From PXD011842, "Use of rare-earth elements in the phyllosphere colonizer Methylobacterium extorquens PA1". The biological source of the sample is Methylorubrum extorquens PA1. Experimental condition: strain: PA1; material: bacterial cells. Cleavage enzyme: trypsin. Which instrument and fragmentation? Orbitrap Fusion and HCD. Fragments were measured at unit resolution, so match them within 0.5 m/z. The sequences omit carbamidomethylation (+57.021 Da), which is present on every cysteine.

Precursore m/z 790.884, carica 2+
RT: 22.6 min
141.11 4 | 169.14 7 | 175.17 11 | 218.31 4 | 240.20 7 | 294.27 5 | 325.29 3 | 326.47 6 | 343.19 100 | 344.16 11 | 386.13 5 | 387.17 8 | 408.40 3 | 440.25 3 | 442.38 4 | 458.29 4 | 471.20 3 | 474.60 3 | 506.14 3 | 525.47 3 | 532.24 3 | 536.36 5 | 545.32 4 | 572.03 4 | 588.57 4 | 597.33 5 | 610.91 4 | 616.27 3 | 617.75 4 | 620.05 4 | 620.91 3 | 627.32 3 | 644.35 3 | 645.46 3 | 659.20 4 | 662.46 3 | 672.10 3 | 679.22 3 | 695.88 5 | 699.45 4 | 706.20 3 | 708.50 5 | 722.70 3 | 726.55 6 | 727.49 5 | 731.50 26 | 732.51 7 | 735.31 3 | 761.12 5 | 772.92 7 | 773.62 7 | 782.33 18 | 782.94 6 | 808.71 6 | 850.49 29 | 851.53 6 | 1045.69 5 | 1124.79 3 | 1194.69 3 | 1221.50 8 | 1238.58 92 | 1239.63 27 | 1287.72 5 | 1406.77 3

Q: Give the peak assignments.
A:
y(1)	175.17
b(2)	294.27
y(3)-H2O	325.29
y(3)	343.19
y(4)-H2O	440.25
y(4)	458.29
b(4)	536.36
y(11)++	644.35
y(6)	731.50
y(6) M+1	732.51
b(7)	850.49
b(7) M+1	851.53
y(9)	1045.69
b(10)-NH3	1221.50
b(10)	1238.58
b(10) M+1	1239.63
y(11)	1287.72
b(12)	1406.77

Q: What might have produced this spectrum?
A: HRLEQADICDPAR, 99%

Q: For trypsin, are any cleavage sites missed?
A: 1 missed: after R2.

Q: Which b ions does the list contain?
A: b2, b4, b7, b10 and b12.